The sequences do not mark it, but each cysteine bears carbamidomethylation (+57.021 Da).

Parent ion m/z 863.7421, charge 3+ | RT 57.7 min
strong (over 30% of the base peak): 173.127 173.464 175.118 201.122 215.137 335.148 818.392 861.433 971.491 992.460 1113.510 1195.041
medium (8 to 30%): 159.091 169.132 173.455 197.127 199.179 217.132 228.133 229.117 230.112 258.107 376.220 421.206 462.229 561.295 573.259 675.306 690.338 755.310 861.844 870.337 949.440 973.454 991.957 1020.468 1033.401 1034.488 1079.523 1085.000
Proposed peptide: SLYGWSQTRPTYEAMQEVTGER
Confidence: 0.99
Close rivals: none found
PTMs: none
Monoisotopic mass: 2588.1966 Da
Precursor mass error: +3.1 ppm
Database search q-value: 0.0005
Assignments: imm(W) at 159.091 | a2 at 173.127 | y1 at 175.118 | b2 at 201.122 | EV internal at 229.117 | QT internal at 230.112 | QE internal at 258.107 | b4 at 421.206 | y4 at 462.229 | y5 at 561.295 | y6 at 690.338 | y7 at 818.392 | y8 at 949.440 | y17^2 at 991.957 | y17^2+i at 992.460 | y9 at 1020.468 | b9 at 1079.523 | y18^2 at 1085.000 | y19^2 at 1113.510 | y20^2 at 1195.041

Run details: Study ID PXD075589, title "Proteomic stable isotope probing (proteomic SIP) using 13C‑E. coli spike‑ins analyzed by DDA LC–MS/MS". Sample details: organism: mouse gut microbiome with Escherichia coli spike-in; material: feces peptides spiked with E. coli peptides; treatment: 13C-labeled E. coli peptide spike-in; dose: 50 atom% 13C. The protease used was trypsin. The mass spectrometer used was Orbitrap Fusion, with HCD as the fragmentation method.